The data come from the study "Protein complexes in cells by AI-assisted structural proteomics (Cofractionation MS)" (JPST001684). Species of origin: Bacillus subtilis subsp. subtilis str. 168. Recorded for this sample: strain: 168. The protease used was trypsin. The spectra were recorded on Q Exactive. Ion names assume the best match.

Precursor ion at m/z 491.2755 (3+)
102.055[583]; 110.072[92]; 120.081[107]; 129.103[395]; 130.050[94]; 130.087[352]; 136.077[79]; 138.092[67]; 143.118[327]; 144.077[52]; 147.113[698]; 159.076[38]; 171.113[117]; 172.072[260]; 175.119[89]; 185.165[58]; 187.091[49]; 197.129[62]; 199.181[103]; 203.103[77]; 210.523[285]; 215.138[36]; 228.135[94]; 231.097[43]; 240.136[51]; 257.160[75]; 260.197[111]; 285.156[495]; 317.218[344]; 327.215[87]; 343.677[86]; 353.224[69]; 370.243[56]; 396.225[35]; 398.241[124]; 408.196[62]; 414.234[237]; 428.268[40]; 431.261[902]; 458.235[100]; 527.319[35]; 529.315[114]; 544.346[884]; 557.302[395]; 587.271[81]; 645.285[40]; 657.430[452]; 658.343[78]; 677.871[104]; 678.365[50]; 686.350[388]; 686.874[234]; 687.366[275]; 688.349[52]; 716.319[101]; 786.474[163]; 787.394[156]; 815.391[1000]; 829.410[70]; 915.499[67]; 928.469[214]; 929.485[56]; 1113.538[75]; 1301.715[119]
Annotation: 102.055 Imm-E, 129.103 y1-18, 130.087 y1-17, 143.118 a2, 144.077 internal NG-28, 147.113 y1, 171.113 b2, 172.072 internal NG, 203.103 internal TE-28, 228.135 internal IN, 231.097 internal TE, 260.197 y2, 285.156 internal ING, 317.218 y3, 327.215 b3, 343.677 b6^2+, 398.241 internal LING, 408.196 b7^2+, 414.234 y4-17, 428.268 b4, 431.261 y4, 458.235 internal ARTE, 527.319 y5-17, 544.346 y5, 557.302 b5, 657.430 y6, 677.871 y12-18^2+, 678.365 y12-17^2+, 686.350 b6, 686.874 y12^2+, 786.474 y7, 787.394 a7, 815.391 b7, 928.469 b8, 1301.715 y11
Peptide call: VARTEEELINGIK (very strong)
Calculated monoisotopic mass: 1470.8042 Da
Error: +0.3 ppm
Share of listed intensity explained: 80%
Bonds covered: 12 of 12
Protein: Biotin carboxylase 1 (accC1, P49787)
Residues: 170-182
Measured neutral mass: 1470.805 Da
Residues the ladder does not order: none